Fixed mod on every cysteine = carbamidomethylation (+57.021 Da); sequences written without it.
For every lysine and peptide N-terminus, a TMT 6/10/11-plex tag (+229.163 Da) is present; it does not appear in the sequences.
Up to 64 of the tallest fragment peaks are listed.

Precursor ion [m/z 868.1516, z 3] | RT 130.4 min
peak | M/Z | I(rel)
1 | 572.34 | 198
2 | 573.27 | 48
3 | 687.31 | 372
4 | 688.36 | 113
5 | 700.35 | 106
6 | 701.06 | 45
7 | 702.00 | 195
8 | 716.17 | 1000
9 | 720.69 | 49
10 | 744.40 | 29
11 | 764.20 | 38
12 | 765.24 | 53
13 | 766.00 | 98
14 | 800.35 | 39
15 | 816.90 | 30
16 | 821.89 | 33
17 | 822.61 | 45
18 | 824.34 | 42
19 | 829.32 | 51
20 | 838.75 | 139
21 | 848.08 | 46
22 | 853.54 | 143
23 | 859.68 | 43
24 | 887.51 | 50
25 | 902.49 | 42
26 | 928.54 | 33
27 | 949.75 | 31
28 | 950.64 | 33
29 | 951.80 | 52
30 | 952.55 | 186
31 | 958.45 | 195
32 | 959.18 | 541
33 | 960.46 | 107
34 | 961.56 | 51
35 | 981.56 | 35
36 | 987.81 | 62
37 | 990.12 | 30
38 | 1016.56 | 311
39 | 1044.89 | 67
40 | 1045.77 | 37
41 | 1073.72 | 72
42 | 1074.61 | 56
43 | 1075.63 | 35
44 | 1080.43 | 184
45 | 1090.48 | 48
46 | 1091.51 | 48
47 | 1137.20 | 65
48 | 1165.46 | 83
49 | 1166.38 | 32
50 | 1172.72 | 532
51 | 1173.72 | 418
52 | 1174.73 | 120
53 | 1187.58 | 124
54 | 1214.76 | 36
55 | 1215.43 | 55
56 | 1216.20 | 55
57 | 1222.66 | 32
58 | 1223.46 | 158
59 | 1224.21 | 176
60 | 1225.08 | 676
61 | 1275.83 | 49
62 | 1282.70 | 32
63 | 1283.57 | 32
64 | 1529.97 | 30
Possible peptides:
* GGIDDLCLKPFVEANAIGVR (prob. 0.99)
Modifications: only the fixed ones | Chemical formula: C110[13C]8H194N28[15N]2O33S | Theoretical neutral mass: 2601.4354 Da | Bond coverage: 13 of 19 | Protein's organism: Paratrimastix pyriformis | Observed mass: 2601.433 Da | Residues the ladder does not order: G1-D4, P10-F11, N15-A16, I17-G18
Interpreted peaks: 572.34 [b4], 573.27 [b4 isotope], 687.31 [b5], 688.36 [b5 isotope], 700.35 [y7], 716.17 [b9++ or y17+++], 800.35 [b6], 887.51 [b12++], 928.54 [y9], 958.45 [y15++], 960.46 [b7], 961.56 [b7 isotope], 987.81 [b14++], 1016.56 [y16++], 1080.43 [b16++], 1165.46 [b18++], 1172.72 [y11], 1173.72 [y11 isotope], 1214.76 [b19++], 1529.97 [y12]

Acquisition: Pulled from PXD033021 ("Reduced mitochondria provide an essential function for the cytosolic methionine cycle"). The analysed material came from Paratrimastix pyriformis. Conditions of this sample: material: cells; tmt channels: differential centrifugation subcellular fractions (LOPIT). Proteolysis was carried out with trypsin. Note that the data were acquired on Orbitrap Fusion with CID fragmentation. Fragment m/z values are accurate only to about 0.5.